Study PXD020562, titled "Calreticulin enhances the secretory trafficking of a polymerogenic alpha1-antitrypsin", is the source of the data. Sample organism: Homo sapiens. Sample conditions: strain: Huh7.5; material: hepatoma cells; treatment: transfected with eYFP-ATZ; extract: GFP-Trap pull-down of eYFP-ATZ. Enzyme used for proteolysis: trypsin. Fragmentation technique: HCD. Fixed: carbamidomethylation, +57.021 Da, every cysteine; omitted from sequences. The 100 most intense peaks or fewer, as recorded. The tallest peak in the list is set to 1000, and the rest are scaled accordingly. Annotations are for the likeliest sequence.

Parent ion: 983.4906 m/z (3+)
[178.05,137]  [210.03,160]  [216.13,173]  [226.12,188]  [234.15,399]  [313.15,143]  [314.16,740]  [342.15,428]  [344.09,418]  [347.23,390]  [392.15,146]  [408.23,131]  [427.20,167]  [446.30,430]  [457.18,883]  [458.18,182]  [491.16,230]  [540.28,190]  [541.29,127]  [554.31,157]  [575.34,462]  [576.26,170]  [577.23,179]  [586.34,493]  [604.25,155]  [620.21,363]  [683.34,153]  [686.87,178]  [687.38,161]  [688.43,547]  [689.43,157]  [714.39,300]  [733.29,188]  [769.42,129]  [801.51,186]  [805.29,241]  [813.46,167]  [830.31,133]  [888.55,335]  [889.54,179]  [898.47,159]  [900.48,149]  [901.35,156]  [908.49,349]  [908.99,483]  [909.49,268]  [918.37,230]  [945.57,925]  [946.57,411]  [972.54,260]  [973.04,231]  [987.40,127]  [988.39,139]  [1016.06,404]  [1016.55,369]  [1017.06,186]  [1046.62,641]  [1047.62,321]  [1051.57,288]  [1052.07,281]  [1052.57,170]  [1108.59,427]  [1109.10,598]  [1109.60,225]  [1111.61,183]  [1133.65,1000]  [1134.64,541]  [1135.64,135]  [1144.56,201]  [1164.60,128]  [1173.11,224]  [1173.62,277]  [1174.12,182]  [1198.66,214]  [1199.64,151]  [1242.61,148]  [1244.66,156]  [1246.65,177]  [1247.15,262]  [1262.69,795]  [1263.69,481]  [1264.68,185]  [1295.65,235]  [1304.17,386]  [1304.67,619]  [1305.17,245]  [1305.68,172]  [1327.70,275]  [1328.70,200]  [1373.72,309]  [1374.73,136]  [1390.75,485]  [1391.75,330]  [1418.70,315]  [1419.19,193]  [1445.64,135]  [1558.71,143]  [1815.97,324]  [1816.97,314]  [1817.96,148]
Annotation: none
Rank 1: no confident match
Neutral mass: 2947.450 Da